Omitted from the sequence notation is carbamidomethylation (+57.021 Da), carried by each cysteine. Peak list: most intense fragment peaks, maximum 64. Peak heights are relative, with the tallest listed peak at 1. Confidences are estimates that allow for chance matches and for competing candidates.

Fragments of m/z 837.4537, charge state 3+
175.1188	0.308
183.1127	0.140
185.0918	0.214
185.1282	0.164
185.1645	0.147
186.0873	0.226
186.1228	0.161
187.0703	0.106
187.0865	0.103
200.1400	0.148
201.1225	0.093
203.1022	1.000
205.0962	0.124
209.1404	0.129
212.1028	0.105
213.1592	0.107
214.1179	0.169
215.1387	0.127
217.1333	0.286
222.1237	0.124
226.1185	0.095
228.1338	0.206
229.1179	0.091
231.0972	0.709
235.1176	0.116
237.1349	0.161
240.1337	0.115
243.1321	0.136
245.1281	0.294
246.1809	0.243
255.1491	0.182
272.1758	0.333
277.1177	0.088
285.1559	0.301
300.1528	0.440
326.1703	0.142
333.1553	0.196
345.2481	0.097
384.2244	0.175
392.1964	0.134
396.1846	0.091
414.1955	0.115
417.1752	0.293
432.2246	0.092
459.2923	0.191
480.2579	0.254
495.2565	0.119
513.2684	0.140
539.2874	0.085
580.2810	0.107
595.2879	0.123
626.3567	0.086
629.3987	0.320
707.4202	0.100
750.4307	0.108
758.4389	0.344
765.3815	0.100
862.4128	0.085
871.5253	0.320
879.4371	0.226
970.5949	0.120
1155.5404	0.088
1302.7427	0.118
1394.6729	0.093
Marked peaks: a2 = 203.1022, b2 = 231.0972, IEG internal = 300.1528, y7 = 758.4389, y8 = 871.5253, y6 = 629.3987, GQV internal = 285.1559, b3 = 417.1752, y2 = 246.1809, FGQ internal = 333.1553, y4 = 459.2923, GLNV internal = 384.2244, y9 = 970.5949, y12 = 1302.7427, EGLN internal = 414.1955, y3 = 345.2481, b12-H2O = 1394.6729, VFGQ internal = 432.2246
Proposed peptides:
#1 TEWLDGK(carb)HVVFGQVIEGLNVVK [0.40]
#2 anything else [0.60]
Observed mass: 2509.339 Da

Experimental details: The sample was digested using trypsin. Fragmentation = HCD.